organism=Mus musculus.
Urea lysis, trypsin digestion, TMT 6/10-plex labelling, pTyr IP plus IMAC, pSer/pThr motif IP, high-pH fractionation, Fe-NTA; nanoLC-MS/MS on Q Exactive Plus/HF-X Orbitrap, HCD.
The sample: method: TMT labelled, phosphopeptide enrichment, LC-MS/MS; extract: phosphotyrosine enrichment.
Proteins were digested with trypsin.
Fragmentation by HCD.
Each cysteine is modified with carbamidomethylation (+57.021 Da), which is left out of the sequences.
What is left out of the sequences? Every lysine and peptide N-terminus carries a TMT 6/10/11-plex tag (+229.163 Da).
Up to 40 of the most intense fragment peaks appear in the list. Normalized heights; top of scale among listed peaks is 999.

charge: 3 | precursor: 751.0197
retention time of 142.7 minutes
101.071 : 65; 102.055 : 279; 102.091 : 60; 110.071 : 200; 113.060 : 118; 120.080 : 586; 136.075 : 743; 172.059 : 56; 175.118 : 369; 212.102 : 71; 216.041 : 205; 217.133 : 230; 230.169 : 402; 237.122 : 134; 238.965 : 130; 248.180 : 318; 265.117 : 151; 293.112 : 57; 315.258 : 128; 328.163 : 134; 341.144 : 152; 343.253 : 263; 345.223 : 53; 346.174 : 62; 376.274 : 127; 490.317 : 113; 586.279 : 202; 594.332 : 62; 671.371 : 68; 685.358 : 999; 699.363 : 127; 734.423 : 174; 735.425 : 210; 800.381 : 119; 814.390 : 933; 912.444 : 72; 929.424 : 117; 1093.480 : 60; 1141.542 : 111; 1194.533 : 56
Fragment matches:
175.118,y1 +R
345.223,y3 +AV
685.358,y6 +PNE
800.381,y7 +D
929.424,y8 +E
343.253,b1 +I
586.279,b2 +Y(+79.97)
699.363,b3 +I
814.390,b4 +D
1141.542,b7-18
315.258,a1
671.371,a3
212.102,internal PN
237.122,internal TY-28
265.117,internal TY
293.112,internal YE
328.163,internal PFT-18
341.144,internal PNE
346.174,internal PFT
102.055,imm(E)
120.080,imm(F)
136.075,imm(Y)
216.041,imm(Y(ph))
230.169,whole tag
Assignment: IY(+79.97)IDPFTYEDPNEAVR (0.99)
PTMs: phosphorylation on Y2
Monoisotopic mass: 2250.0449 Da
Measured neutral mass: 2250.037 Da
Residues the ladder does not order: P5-Y8, P11-E13, A14-V15